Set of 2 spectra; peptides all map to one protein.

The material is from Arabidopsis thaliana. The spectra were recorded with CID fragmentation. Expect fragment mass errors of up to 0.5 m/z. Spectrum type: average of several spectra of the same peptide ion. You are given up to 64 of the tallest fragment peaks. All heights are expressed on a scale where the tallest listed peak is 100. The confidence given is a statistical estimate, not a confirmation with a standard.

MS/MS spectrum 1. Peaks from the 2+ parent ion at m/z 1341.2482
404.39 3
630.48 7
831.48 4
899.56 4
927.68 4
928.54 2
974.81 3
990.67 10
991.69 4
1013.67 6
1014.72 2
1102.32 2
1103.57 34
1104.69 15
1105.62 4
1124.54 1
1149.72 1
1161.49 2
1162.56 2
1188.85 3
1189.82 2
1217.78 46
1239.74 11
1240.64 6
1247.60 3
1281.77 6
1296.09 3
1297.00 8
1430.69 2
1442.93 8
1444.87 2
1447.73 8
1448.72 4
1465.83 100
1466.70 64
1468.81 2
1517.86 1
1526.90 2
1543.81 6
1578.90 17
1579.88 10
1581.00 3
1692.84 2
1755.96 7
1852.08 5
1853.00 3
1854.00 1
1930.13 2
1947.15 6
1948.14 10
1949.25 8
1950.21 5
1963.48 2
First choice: (itraq8)-VILAEC(cam)ILPETPDSSLSTK(itraq8)
Reliability: 0.99
Peak annotations:
404.39 3 b1
630.48 7 b3
831.48 4 unknown
899.56 4 unknown
927.68 4 unknown
928.54 2 unknown
974.81 3 unknown
990.67 10 b6
991.69 4 b6 iso1
1013.67 6 unknown
1014.72 2 unknown
1102.32 2 unknown
1103.57 34 b7
1104.69 15 b7 iso1
1105.62 4 unknown
1124.54 1 unknown
1149.72 1 unknown
1161.49 2 unknown
1162.56 2 unknown
1188.85 3 a8
1189.82 2 unknown
1217.78 46 unknown
1239.74 11 y9
1240.64 6 y9 iso1
1247.60 3 unknown
1281.77 6 unknown
1296.09 3 unknown
1297.00 8 unknown
1430.69 2 unknown
1442.93 8 b10
1444.87 2 unknown
1447.73 8 y11-H2O
1448.72 4 unknown
1465.83 100 y11
1466.70 64 y11 iso1
1468.81 2 unknown
1517.86 1 unknown
1526.90 2 unknown
1543.81 6 b11
1578.90 17 y12
1579.88 10 y12 iso1
1581.00 3 unknown
1692.84 2 unknown
1755.96 7 b13
1852.08 5 y14
1853.00 3 y14 iso1
1854.00 1 unknown
1930.13 2 b15
1947.15 6 unknown
1948.14 10 unknown
1949.25 8 unknown
1950.21 5 unknown
1963.48 2 unknown

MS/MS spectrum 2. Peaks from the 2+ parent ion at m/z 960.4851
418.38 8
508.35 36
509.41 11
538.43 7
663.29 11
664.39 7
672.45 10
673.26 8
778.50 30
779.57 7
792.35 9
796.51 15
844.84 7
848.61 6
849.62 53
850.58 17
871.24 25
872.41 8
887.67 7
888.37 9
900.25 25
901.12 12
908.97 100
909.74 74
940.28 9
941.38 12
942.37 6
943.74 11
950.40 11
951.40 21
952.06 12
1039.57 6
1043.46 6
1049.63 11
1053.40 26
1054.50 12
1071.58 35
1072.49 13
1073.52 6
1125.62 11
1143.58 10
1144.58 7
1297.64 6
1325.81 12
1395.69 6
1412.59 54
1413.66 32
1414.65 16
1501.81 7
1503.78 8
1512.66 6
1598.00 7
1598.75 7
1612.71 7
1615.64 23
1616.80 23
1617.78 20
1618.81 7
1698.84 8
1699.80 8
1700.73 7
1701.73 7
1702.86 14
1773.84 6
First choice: (itraq8)-NC(cam)YESLPEDGK(itraq8)
Reliability: 0.99
Peak annotations:
418.38 8 unknown
508.35 36 y2
509.41 11 y2 iso1
538.43 7 unknown
663.29 11 unknown
664.39 7 unknown
672.45 10 unknown
673.26 8 unknown
778.50 30 unknown
779.57 7 unknown
792.35 9 unknown
796.51 15 unknown
844.84 7 unknown
848.61 6 unknown
849.62 53 y5
850.58 17 y5 iso1
871.24 25 b4
872.41 8 b4 iso1
887.67 7 unknown
888.37 9 unknown
900.25 25 unknown
901.12 12 unknown
908.97 100 unknown
909.74 74 unknown
940.28 9 b5-H2O
941.38 12 b5-NH3
942.37 6 b5-NH3 iso1
943.74 11 unknown
950.40 11 unknown
951.40 21 parent-H2O++
952.06 12 unknown
1039.57 6 unknown
1043.46 6 a6
1049.63 11 y7
1053.40 26 b6-H2O
1054.50 12 unknown
1071.58 35 b6
1072.49 13 b6 iso1
1073.52 6 unknown
1125.62 11 unknown
1143.58 10 unknown
1144.58 7 unknown
1297.64 6 b8
1325.81 12 unknown
1395.69 6 b9-NH3
1412.59 54 b9
1413.66 32 b9 iso1
1414.65 16 unknown
1501.81 7 y10
1503.78 8 unknown
1512.66 6 unknown
1598.00 7 unknown
1598.75 7 unknown
1612.71 7 unknown
1615.64 23 unknown
1616.80 23 unknown
1617.78 20 unknown
1618.81 7 unknown
1698.84 8 unknown
1699.80 8 unknown
1700.73 7 unknown
1701.73 7 unknown
1702.86 14 unknown
1773.84 6 unknown

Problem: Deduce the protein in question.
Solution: Flavone 3'-O-methyltransferase 1 (OMT1, Q9FK25).

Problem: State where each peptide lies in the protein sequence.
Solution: NCYESLPEDGK (280-290), VILAECILPETPDSSLSTK (291-309).

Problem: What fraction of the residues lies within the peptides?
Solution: A total of 30 of 363 residues (8%).